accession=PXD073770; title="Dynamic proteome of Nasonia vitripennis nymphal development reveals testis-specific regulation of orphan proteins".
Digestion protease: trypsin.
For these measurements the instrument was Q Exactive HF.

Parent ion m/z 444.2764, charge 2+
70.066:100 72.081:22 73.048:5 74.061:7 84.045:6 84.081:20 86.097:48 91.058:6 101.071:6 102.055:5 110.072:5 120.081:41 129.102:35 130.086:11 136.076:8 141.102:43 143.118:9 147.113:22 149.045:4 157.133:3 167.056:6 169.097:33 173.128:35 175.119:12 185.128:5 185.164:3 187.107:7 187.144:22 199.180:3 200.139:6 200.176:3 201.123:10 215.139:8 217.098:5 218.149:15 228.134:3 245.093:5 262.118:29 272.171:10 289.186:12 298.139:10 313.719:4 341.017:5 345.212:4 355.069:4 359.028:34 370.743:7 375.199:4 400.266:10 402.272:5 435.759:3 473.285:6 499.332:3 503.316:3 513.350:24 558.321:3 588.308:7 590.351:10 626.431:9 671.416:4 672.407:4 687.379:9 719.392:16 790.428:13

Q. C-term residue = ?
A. Residue: arginine (R).

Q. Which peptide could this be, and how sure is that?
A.
1. FNILKPR (prob. 0.99)

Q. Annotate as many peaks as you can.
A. 70.066 is immonium P, 84.081 is immonium K-NH3, 86.097 is immonium L/I, 120.081 is immonium F, 175.119 is y(1), 245.093 is b(2)-NH3, 262.118 is b(2), 272.171 is y(2), 313.719 is y(5)++, 370.743 is y(6)++, 375.199 is b(3), 400.266 is y(3), 435.759 is precursor-NH3++, 513.350 is y(4), 626.431 is y(5)

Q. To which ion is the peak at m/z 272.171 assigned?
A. m/z 272.171: y(2), the last 2 residues (PR), charge 1+.

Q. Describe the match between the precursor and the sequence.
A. Taking 444.2767 as the calculated m/z, the error equals -0.7 ppm.

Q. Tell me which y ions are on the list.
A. y1, y2, y3, y4, y5 and y6.